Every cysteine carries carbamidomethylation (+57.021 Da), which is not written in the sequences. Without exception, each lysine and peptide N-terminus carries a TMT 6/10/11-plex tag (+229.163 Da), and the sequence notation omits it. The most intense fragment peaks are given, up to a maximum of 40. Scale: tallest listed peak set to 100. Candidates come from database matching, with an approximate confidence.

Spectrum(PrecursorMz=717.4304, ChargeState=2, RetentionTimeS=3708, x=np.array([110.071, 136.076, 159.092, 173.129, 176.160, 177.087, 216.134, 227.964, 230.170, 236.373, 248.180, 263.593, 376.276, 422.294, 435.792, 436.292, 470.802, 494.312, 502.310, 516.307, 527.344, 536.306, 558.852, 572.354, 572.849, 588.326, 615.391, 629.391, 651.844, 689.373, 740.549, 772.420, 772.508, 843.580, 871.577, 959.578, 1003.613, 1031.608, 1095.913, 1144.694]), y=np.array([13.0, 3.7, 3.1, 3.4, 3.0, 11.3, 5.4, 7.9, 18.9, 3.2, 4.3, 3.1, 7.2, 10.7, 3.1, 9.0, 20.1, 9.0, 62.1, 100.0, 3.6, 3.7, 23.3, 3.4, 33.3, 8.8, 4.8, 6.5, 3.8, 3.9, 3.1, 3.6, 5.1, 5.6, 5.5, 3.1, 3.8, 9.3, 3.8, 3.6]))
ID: KAGGVCLLSA - fairly confident, 95%
Molecular formula: C57[13C]8H114N14[15N]2O17S
Calculated mass: 1432.8478 Da
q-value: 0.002
Measured neutral mass: 1432.846 Da
Stretches of unproven order: K1-G4, S9-A10
Peak labels: 177.087 y(2) | 230.170 cleaved tag | 436.292 b(5)^2+ | 516.307 b(6)^2+ | 572.849 b(7)^2+ | 629.391 b(8)^2+ | 772.508 b(4) | 843.580 a(5) | 871.577 b(5) | 1003.613 a(6) | 1031.608 b(6) | 1144.694 b(7)

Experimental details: Species: Drosophila melanogaster. Sample details: material: embryos; time: 18-24 h after egg laying; extract: anti-HA immunoprecipitation; mixed conditions: BRWD3-HA IP and Oregon-R control IP, 3 replicates each. Proteolysis was carried out with trypsin. Run on Orbitrap Fusion, fragmented with HCD.